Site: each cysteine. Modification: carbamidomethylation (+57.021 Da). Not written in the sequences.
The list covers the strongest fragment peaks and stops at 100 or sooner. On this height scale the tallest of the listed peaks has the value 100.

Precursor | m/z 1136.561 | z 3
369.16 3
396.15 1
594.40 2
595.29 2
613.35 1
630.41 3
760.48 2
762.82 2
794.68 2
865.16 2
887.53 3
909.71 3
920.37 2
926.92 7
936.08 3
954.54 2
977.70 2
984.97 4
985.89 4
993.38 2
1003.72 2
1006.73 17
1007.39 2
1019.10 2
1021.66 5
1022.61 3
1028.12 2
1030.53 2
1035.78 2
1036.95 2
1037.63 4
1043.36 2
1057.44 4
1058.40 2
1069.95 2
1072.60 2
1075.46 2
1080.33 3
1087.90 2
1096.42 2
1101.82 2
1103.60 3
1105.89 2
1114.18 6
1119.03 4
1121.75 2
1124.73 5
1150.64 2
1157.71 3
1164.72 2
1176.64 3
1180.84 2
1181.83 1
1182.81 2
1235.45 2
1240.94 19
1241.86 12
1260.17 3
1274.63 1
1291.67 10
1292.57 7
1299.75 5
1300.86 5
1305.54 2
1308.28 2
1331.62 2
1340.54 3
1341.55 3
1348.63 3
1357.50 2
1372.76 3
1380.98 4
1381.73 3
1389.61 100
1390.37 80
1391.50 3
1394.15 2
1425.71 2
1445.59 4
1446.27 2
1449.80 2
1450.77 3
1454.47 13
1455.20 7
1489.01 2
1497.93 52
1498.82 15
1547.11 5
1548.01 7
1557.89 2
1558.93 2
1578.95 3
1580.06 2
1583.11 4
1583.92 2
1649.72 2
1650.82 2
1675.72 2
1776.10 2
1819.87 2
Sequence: QDAVSEPVTPASLAALQ(+0.98)SDVQPVGHDYVEEVR
Probability: 0.50
Other contenders: QDAVSEPVTPASLAALQSDVQ(+0.98)PVGHDYVEEVR 0.40
The fragments leave the site open.
Neutral mass: 3406.661 Da
Marked peaks (best match): 630.41 -> b6, 985.89 -> y17++, 1006.73 -> b10-H2O, 1021.66 -> y18++, 1240.94 -> y23++ or b25-H2O++, 1291.67 -> y24++, 1299.75 -> y11, 1300.86 -> y11 13C, 1348.63 -> b14-H2O, 1389.61 -> y26++ or b27++, 1454.47 -> y27++, 1497.93 -> y28++, 1583.11 -> y30++

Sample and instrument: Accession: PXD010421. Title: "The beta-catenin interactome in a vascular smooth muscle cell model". Organism of origin: Rattus norvegicus. The sample: strain: A10 (ATCC CRL-1476); material: aortic vascular smooth muscle cells; medium: high glucose DMEM with 10% fetal bovine serum; treatment: rabbit serum control pull-down; extract: immunoprecipitate eluate. Cleaved with trypsin. Recorded with CID fragmentation (instrument: LTQ Orbitrap Elite). MS2 resolution: low (0.5 m/z tolerance).